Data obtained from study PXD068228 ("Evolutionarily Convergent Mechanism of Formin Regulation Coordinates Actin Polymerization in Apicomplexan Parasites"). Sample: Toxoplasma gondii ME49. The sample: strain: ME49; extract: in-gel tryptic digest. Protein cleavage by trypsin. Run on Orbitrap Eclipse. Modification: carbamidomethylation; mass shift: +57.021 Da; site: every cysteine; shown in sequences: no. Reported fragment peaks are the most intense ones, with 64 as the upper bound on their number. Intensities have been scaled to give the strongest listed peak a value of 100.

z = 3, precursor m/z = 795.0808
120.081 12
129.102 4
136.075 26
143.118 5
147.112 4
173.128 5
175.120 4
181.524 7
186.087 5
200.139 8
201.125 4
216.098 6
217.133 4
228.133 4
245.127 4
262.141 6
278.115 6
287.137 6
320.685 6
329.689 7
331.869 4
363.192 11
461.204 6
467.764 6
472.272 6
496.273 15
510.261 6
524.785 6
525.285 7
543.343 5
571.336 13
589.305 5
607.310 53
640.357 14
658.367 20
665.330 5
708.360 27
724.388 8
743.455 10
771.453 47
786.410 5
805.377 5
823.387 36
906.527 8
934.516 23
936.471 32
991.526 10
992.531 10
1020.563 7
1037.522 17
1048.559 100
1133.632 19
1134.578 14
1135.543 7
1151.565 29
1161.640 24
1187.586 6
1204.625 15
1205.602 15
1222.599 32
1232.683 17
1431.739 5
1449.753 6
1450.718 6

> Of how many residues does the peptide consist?
It contains 22 residues.

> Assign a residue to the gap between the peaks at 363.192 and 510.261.
The gap is 147.069, which matches phenylalanine (F), residue mass 147.068.

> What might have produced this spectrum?
RFPAVSLYGGIANTLDTPFTDK
Reliability: 99%

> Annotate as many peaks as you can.
120.081 imm. F, 129.102 y1-H2O, 136.075 imm. Y, 147.112 y1, 173.128 SL-CO internal, 186.087 AN internal, 201.125 SL internal, 216.098 NT internal, 228.133 GGI internal, 262.141 y2, 278.115 YGG internal, 287.137 ANT internal, 320.685 b6-H2O++, 329.689 b6++, 363.192 y3, 461.204 DTPF internal, 467.764 b8++, 472.272 b4, 496.273 b9++, 510.261 y4, 524.785 b10++, 525.285 b10++ isotope, 543.343 a5, 571.336 b5, 589.305 y5-H2O, 607.310 y5, 640.357 b6-H2O, 658.367 b6, 708.360 y6, 724.388 b14++, 743.455 a7, 771.453 b7, 805.377 y7-H2O, 823.387 y7, 906.527 a8, 934.516 b8, 936.471 y8, 991.526 b9, 992.531 b9 isotope, 1020.563 a10, 1037.522 y9, 1048.559 b10, 1151.565 y10, 1161.640 b11, 1222.599 y11, 1232.683 b12

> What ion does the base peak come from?
What appears at m/z 1048.559 is b10, namely the first 10 residues (RFPAVSLYGG), charge 1+.